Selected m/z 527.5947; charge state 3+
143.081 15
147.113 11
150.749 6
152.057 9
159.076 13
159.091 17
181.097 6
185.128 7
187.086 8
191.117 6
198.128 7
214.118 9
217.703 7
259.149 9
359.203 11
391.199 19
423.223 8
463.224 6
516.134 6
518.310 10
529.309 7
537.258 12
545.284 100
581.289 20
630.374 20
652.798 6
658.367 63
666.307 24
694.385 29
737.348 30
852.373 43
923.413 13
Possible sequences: {"RTTWLADAENFEK": "firm"}
Modifications: none
Calculated mass: 1579.7631 Da
Error: -0.5 ppm
Matched intensity: 62%
Backbone bonds with an ion: 8 of 12
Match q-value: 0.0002
Source protein: Pre-mRNA-processing factor 6 (prp-6, Q9GRZ2)
Species: Caenorhabditis elegans
Precursor neutral mass: 1579.762 Da
Order not shown by the fragments: R1-T3, E9-N10, F11-E12
Assigned peaks:
143.081 15 unassigned
147.113 11 y1
150.749 6 unassigned
152.057 9 unassigned
159.076 13 unassigned
159.091 17 immonium W
181.097 6 unassigned
185.128 7 internal LA
187.086 8 unassigned
191.117 6 unassigned
198.128 7 unassigned
214.118 9 unassigned
217.703 7 unassigned
259.149 9 unassigned
359.203 11 b3
391.199 19 unassigned
423.223 8 y3
463.224 6 unassigned
516.134 6 unassigned
518.310 10 unassigned
529.309 7 unassigned
537.258 12 unassigned
545.284 100 b4
581.289 20 unassigned
630.374 20 a5
652.798 6 unassigned
658.367 63 b5
666.307 24 y5
694.385 29 unassigned
737.348 30 y6
852.373 43 y7
923.413 13 y8

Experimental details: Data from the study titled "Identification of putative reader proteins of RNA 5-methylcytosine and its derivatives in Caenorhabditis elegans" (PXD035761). Sample from Caenorhabditis elegans. Sample conditions: material: whole worm lysate, RNA bait pulldown; time: gravid adult; medium: NGM plates with E. coli HB101. Cleaved with trypsin. Data were collected on Q Exactive. Where isotope peaks gave a fragment's charge, it was converted to its singly charged m/z.